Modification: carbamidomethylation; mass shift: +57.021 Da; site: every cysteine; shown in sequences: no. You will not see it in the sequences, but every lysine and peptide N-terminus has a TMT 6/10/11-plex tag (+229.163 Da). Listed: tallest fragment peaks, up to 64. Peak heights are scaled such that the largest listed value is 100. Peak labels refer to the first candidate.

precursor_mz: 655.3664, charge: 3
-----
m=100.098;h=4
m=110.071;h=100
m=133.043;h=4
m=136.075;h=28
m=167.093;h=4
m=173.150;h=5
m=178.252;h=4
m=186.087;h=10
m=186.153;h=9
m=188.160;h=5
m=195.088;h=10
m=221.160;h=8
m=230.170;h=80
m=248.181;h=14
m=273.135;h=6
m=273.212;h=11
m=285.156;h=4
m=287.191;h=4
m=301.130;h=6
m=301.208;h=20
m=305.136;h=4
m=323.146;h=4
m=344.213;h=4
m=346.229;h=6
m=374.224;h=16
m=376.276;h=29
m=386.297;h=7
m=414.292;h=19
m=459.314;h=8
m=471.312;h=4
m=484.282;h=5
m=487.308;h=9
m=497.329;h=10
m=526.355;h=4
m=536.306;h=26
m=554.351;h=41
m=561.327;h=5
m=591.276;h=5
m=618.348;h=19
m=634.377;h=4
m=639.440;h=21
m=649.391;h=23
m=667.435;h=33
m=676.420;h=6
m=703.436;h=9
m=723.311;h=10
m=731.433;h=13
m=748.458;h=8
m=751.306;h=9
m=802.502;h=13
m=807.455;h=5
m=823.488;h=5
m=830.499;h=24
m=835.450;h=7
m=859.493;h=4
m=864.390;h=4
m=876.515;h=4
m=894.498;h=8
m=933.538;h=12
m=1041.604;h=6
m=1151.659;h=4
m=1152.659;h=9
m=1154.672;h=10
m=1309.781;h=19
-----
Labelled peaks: 110.071 -> imm H, 230.170 -> tag ion, 554.351 -> b4-CH4SO, 667.435 -> b5-CH4SO, 376.276 -> y1, 136.075 -> imm Y, 536.306 -> y2, 830.499 -> b6-CH4SO, 649.391 -> y3, 301.208 -> b1, 618.348 -> b4, 414.292 -> b2, 731.433 -> b5, 933.538 -> y6, 273.212 -> a1, 497.329 -> b3-CH4SO, 186.087 -> internal GQ, 195.088 -> internal HG, 703.436 -> a5, 894.498 -> b6, 748.458 -> y4, 386.297 -> a2, 273.135 -> internal YH-CO, 301.130 -> internal YH, 561.327 -> b3, 323.146 -> internal HGQ, 133.043 -> imm C(cam), 876.515 -> y5, 167.093 -> internal HG-CO, 859.493 -> y5-NH3, 285.156 -> internal GQV
Ranking:
1) ALM[+15.9949]GLYHGQVLCK (near certain)
Modifications: oxidation on M3 | Formula: C82[13C]8H148N20[15N]2O22S2 | Calculated mass: 1963.0789 Da | Mass error: -0.8 ppm | Explained intensity: 70% | Bonds covered: 12 of 12 | Protein: Trifunctional enzyme subunit alpha, mitochondrial (HADHA, P40939) | Position in protein: 338-350 | Organism: Homo sapiens | Measured neutral mass: 1963.077 Da

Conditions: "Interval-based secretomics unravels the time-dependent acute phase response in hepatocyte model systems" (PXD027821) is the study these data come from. The biological source of the sample is Homo sapiens. Digestion was done with trypsin. Instrument used: Q Exactive.